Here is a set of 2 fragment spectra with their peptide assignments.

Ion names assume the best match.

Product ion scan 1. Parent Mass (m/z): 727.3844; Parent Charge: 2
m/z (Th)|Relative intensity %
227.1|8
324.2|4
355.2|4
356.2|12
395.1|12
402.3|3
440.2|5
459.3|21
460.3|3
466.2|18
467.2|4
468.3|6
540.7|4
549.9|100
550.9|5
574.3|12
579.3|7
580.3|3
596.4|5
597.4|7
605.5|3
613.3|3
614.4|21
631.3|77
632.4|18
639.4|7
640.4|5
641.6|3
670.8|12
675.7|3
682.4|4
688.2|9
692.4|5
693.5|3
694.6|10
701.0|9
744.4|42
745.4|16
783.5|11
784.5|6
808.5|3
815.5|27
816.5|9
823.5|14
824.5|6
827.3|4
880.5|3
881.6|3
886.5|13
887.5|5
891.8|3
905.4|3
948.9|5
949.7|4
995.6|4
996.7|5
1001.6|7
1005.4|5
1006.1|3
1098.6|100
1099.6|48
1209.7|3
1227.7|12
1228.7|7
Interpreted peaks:
- 227.1: b2
- 356.2: b3
- 402.3: y4
- 459.3: y5
- 460.3: y5 isotope
- 549.9: y12^2+
- 574.3: y6
- 613.3: y7-H2O
- 614.4: y13^2+
- 631.3: y7
- 632.4: y7 isotope
- 639.4: b6
- 670.8: y14^2+
- 682.4: a7
- 692.4: b7-H2O
- 744.4: y8
- 745.4: y8 isotope
- 815.5: y9
- 816.5: y9 isotope
- 823.5: b8
- 824.5: b8 isotope
- 880.5: b9
- 886.5: y10
- 887.5: y10 isotope
- 995.6: b10
- 1001.6: y11
- 1098.6: y12
- 1099.6: y12 isotope
- 1227.7: y13
- 1228.7: y13 isotope
Rank 1: ILEPDAALGN(+0.98)GGLGR (99%)
Share of listed intensity explained: 77%
Order not shown by the fragments: G12-R15

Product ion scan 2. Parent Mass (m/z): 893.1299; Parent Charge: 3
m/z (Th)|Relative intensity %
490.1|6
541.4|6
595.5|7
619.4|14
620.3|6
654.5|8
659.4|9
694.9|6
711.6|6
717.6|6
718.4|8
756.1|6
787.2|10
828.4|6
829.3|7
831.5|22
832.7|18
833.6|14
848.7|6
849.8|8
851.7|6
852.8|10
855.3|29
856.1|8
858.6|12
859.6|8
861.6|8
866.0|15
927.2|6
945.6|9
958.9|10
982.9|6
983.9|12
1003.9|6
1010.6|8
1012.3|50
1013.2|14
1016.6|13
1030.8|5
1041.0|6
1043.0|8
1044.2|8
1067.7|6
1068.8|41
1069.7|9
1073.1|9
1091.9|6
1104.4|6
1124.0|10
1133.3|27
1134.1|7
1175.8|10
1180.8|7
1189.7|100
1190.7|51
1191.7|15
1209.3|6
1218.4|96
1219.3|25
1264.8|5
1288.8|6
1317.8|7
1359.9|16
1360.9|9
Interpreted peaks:
- 541.4: b5
- 595.5: y10^2+
- 619.4: y5
- 620.3: y5 isotope
- 654.5: b6
- 659.4: y11^2+
- 694.9: y12^2+
- 711.6: b7
- 831.5: y7
- 855.3: y23^3+
- 945.6: y8
- 983.9: y17^2+
- 1012.3: y18^2+
- 1068.8: y19^2+
- 1133.3: y20^2+
- 1175.8: b11
- 1189.7: y10
- 1190.7: y10 isotope
- 1218.4: y22^2+
- 1288.8: b12
- 1317.8: y11
- 1359.9: b13
- 1360.9: b13 isotope
Rank 1: IKGLELGADDYLAKPFNPDELMAR as its M+1 isotope (99%)
Share of listed intensity explained: 60%
Order not shown by the fragments: G3-L4, A8-Y11, P15-F16, P18-D19, E20-R24

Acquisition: Digestion: trypsin. Low-resolution MS/MS; allow 0.5 m/z on fragment masses.